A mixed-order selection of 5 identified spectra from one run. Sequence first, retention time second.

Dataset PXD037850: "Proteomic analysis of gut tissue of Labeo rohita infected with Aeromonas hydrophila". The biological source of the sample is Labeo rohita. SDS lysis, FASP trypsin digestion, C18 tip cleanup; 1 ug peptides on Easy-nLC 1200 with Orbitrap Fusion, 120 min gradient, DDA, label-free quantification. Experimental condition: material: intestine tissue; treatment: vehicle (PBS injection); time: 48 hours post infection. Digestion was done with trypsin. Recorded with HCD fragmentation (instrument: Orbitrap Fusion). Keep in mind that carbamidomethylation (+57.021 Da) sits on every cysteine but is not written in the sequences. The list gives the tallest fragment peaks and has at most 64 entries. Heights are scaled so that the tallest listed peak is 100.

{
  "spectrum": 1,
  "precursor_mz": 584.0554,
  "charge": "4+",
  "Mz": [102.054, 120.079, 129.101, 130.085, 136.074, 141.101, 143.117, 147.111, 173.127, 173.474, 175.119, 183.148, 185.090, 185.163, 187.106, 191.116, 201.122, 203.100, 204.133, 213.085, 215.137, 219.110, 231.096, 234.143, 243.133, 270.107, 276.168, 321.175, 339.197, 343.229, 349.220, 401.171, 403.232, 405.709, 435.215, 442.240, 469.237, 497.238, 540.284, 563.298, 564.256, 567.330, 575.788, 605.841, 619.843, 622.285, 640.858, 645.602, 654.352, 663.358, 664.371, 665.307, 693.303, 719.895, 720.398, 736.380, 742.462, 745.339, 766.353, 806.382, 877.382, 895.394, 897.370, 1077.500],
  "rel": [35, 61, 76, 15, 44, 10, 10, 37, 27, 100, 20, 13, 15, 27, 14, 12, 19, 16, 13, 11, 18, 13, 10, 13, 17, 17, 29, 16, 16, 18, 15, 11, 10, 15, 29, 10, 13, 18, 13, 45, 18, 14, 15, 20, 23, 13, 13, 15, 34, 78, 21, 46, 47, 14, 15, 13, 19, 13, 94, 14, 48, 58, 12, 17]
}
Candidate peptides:
1. FKKPIQPGN(deam)GGISIETTENSSK - 90%
Peak identities: immonium E (102.054); immonium F (120.079); y_1-H2O (129.101); y_1-NH3 (130.085); y_1 (147.111); internal IS-CO (173.127); internal TT-H2O (185.090); internal IS (201.122); internal TT (203.100); internal ET-H2O (213.085); internal IE-CO (215.137); internal ET (231.096); y_2 (234.143); internal IE (243.133); internal PGN(deam) (270.107); b_2 (276.168); y_3 (321.175); internal PIQ (339.197); y_4 (435.215); b_11 2+ (563.298); y_5 (564.256); b_12 2+ (619.843); b_13-H2O 2+ (654.352); b_13 2+ (663.358); y_6 (665.307); b_14 2+ (719.895); b_14 2+ isotope (720.398); b_6 (742.462); y_7 (766.353); y_8-H2O (877.382); y_8 (895.394); y_10-H2O (1077.500)
RT (min): 45.6

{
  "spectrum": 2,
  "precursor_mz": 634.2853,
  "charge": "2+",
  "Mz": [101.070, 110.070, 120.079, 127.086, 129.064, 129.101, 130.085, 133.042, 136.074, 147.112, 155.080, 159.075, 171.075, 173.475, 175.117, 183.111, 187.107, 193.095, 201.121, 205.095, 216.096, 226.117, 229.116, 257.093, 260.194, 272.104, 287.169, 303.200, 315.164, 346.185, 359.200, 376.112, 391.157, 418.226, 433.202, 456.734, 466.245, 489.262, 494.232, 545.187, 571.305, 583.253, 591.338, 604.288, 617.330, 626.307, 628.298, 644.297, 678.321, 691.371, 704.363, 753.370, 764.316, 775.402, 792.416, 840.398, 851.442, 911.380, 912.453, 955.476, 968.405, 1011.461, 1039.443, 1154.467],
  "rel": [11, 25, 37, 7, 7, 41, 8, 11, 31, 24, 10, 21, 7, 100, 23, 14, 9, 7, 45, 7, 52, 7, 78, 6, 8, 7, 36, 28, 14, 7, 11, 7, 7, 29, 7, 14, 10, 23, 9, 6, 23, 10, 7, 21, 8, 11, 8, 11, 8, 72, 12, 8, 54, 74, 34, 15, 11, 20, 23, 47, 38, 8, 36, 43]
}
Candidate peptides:
1. IDAGFCDAN(deam)GVK - 99%
Peak identities: immonium F (120.079); y_1-H2O (129.101); y_1-NH3 (130.085); immonium C(cam) (133.042); y_1 (147.112); a_2 (201.121); b_2 (229.116); y_3 (303.200); internal DAGF (391.157); y_4 (418.226); y_5 (489.262); y_6 (604.288); y_7 (764.316); y_8 (911.380); y_9 (968.405); y_10 (1039.443); y_11 (1154.467)
RT (min): 49.7

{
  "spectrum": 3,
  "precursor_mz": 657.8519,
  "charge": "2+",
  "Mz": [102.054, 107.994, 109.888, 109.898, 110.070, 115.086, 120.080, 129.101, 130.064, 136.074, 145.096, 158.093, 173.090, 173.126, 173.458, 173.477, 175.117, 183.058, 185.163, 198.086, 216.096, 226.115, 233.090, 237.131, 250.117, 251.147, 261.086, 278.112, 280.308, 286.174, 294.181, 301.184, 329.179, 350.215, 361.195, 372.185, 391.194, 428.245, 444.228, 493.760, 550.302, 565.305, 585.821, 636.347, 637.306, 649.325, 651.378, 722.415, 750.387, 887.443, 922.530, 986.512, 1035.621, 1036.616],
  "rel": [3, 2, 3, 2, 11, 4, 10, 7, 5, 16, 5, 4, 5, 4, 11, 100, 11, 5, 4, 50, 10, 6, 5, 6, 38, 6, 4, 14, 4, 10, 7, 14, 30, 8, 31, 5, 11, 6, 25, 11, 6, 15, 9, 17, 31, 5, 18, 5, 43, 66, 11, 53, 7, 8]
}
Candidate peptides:
1. (carb)-TAIVHLFEWR - 90%
Peak identities: immonium E (102.054); immonium H (110.070); immonium F (120.080); y_1-NH3 (158.093); y_1 (175.117); b_2-H2O (198.086); b_2 (216.096); internal VH (237.131); internal HL (251.147); a_3 (301.184); b_3 (329.179); internal IVH (350.215); y_2 (361.195); b_4 (428.245); y_6 2+ (444.228); y_7 2+ (493.760); y_8 2+ (550.302); b_5 (565.305); y_9 2+ (585.821); y_4 (637.306); precursor-NH3 2+ (649.325); y_5 (750.387); y_6 (887.443); y_7 (986.512)
RT (min): 96.1

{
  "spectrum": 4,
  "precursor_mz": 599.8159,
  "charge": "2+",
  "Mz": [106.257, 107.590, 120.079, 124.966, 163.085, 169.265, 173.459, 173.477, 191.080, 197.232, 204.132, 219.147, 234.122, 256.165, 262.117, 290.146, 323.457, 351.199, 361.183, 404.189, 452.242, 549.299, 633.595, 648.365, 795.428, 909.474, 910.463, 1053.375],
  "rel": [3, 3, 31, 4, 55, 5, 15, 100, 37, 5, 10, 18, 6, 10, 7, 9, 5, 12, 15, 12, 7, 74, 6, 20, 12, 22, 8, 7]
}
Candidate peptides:
1. (carb)-FVNFVPTFGK - 90%
Peak identities: immonium F (120.079); a_1 (163.085); b_1 (191.080); y_2 (204.132); internal NF-CO (234.122); internal NF (262.117); b_2 (290.146); y_3 (351.199); internal VNF (361.183); b_3 (404.189); y_4 (452.242); y_5 (549.299); y_6 (648.365); y_7 (795.428); y_8 (909.474)
RT (min): 101.4

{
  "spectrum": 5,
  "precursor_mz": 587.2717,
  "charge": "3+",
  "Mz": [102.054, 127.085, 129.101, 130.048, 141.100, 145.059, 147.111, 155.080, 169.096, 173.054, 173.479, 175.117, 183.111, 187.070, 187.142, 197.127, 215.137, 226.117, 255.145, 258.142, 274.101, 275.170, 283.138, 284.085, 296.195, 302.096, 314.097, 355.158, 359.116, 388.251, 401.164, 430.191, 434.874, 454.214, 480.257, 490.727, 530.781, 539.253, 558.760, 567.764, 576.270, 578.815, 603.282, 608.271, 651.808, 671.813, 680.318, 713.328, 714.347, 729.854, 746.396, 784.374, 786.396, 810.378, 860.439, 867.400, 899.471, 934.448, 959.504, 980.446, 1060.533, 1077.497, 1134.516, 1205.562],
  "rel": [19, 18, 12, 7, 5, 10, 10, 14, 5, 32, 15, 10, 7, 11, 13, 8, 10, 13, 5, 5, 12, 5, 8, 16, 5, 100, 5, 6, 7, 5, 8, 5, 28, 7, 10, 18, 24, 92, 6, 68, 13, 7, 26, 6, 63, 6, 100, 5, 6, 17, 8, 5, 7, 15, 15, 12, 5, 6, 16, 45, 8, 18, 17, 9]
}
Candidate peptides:
1. DGEVGPAGPP(ox)GPHGSAGER - 90%
Peak identities: immonium E (102.054); internal GP-CO (127.085); internal PA-CO (141.100); a_2 (145.059); internal GP (155.080); internal PA (169.096); b_2 (173.054); y_1 (175.117); internal GE (187.070); internal GPA (226.117); a_3 (274.101); internal GPAG (283.138); b_3-H2O (284.085); b_3 (302.096); b_4 (401.164); y_10 2+ (490.727); y_11 2+ (539.253); y_12-H2O 2+ (558.760); y_12 2+ (567.764); y_6 (576.270); y_13 2+ (603.282); y_14 2+ (651.808); y_15 2+ (680.318); y_7 (713.328); y_16 2+ (729.854); y_8 (810.378); y_9 (867.400); y_10 (980.446); y_11 (1077.497); y_12 (1134.516); y_13 (1205.562)
RT (min): 29.5